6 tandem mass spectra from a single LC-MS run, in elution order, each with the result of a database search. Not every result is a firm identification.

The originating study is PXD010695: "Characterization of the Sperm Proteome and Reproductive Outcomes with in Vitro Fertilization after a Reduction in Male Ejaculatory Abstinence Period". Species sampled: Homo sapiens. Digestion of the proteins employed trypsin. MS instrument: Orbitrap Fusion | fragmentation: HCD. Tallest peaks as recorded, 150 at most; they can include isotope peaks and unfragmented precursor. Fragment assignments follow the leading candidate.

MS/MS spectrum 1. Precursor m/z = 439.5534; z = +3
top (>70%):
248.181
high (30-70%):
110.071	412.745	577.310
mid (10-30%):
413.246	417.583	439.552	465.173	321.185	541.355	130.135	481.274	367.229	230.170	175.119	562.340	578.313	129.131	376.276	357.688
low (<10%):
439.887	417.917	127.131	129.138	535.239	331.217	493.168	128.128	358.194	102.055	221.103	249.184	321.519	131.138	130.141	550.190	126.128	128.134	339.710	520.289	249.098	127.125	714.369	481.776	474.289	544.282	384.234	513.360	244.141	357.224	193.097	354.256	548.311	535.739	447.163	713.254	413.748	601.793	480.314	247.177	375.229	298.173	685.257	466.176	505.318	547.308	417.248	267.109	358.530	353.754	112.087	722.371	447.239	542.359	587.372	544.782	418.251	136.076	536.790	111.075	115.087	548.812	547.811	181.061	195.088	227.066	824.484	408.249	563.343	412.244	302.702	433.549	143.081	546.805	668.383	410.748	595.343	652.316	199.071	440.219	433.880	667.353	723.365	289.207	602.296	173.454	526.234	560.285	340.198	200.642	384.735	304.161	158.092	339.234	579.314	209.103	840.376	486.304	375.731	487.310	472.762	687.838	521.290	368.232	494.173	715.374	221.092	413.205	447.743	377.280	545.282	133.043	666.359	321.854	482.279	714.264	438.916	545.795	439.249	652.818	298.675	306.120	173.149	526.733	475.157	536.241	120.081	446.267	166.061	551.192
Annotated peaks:
- 376.276: y1
- 505.318: y2
- 562.340: y3
- 722.371: y4
- 487.310: y2-H2O
- 433.549: precursor-H2O^3
- 439.552: precursor^3
- 102.055: imm(E)
- 133.043: imm(C(cam))
- 230.170: cleaved tag
- 126.128: reporter ion
- 127.125: reporter ion
- 127.131: reporter ion
- 128.128: reporter ion
- 128.134: reporter ion
- 129.131: reporter ion
- 129.138: reporter ion
- 130.135: reporter ion
- 130.141: reporter ion
- 131.138: reporter ion
- 377.280: y1 isotope
- 433.880: precursor-H2O^3 isotope
- 439.887: precursor^3 isotope
- 440.219: precursor^3 2nd isotope
- 563.343: y3 isotope
Candidate sequences:
1) [+229.1629]-M[+15.9949]SMC[+57.0215]GEK[+229.1629] - speculative
2) [+229.1629]-MSM[+15.9949]C[+57.0215]GEK[+229.1629] - speculative
The fragments leave the site open.

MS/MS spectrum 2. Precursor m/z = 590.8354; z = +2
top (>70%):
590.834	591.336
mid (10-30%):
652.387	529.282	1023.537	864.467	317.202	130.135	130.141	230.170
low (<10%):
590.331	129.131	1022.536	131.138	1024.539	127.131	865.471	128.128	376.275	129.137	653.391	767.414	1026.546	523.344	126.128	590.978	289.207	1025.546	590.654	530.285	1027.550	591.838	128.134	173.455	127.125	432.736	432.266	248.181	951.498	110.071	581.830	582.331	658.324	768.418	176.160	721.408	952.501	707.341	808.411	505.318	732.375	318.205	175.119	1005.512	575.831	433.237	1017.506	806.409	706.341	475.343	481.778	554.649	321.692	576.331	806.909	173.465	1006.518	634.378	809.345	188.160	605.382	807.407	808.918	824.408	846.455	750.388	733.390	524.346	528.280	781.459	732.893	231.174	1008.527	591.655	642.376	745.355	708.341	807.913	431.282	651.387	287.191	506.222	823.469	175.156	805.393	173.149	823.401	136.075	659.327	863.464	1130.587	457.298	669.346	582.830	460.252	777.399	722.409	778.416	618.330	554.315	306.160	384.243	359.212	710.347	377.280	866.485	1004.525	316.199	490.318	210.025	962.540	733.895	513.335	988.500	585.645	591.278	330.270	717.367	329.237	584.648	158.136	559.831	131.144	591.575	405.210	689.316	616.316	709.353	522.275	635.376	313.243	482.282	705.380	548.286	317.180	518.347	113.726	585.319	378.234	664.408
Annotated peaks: no ion series assigned
Candidate sequences: unidentified

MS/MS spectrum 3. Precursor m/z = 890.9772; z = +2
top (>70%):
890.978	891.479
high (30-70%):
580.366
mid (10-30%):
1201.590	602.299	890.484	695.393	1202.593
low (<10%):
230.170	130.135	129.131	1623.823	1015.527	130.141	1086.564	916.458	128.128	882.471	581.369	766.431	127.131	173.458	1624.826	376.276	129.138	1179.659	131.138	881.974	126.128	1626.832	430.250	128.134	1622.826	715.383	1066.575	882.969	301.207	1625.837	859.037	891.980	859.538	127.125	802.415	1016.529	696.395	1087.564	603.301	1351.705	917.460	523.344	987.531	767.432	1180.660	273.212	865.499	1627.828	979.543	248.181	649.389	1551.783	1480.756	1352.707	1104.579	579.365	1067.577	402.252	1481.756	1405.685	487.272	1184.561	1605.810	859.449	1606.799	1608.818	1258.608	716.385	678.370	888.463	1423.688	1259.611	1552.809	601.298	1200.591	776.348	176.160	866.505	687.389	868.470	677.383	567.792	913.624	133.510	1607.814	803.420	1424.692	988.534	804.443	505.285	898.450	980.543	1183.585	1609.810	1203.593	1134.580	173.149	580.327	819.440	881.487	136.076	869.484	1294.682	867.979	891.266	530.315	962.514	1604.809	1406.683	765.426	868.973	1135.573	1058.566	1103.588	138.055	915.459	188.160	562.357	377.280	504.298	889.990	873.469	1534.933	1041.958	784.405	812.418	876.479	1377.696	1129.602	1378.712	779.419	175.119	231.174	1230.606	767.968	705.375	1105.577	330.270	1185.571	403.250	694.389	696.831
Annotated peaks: no ion series assigned
Candidate sequences: unknown

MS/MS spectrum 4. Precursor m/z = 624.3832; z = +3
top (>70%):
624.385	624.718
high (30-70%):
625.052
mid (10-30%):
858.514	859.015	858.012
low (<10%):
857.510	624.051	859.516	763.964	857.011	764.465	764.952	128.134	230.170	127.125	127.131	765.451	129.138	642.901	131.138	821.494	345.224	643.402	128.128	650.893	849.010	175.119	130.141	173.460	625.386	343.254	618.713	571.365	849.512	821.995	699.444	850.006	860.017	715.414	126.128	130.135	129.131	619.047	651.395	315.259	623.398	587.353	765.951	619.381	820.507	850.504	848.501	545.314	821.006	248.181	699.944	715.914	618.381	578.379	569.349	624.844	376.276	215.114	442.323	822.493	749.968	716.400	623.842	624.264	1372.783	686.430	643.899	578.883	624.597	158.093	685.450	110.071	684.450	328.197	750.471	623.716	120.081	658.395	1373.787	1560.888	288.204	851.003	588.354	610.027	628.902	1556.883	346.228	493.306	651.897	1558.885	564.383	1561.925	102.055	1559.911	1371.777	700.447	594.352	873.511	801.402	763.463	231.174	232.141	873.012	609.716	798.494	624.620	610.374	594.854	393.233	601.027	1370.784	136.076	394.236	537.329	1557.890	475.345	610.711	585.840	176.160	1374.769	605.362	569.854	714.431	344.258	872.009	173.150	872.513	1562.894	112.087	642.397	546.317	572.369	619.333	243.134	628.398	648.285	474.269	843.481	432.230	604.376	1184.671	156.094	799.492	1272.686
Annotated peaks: no ion series assigned
Candidate sequences: no peptide assigned

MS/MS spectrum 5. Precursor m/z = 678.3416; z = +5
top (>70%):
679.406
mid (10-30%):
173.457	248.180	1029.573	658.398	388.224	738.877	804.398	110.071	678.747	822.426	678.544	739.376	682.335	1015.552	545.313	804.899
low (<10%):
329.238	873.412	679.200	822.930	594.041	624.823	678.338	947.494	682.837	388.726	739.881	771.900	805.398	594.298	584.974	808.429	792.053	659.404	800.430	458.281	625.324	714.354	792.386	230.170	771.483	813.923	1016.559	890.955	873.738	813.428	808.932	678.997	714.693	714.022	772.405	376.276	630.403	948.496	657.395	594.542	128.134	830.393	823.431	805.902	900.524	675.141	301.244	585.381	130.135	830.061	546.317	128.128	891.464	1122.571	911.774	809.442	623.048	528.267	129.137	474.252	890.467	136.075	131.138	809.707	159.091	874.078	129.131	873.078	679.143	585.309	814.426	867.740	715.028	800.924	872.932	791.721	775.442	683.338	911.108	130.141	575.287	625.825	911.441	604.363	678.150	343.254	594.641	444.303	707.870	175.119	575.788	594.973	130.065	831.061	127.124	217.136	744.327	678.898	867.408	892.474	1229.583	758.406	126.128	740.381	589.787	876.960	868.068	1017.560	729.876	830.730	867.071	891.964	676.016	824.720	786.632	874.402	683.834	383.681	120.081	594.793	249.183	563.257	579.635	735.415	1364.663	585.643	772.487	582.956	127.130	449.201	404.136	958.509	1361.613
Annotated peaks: no ion series assigned
Candidate sequences: none found

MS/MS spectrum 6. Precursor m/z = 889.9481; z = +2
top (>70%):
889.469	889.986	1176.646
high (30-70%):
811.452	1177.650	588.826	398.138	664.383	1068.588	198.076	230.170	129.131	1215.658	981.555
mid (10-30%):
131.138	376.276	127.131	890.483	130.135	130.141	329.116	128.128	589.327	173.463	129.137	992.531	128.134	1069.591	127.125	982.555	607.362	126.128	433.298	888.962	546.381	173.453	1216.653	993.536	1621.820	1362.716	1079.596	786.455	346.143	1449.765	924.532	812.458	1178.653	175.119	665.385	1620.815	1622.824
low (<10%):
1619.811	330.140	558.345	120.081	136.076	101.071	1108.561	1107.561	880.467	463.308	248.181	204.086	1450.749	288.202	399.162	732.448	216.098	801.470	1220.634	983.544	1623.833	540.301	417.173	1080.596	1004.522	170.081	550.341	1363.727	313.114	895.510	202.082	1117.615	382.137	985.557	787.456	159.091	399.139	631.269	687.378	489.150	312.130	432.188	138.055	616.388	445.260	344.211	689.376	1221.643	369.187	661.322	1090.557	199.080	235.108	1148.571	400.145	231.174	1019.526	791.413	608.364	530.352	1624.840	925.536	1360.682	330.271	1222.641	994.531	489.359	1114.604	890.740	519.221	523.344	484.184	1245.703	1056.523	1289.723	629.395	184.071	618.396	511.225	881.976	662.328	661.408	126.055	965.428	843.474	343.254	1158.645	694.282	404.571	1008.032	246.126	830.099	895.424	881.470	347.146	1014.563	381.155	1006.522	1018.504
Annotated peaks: no ion series assigned
Candidate sequences: none found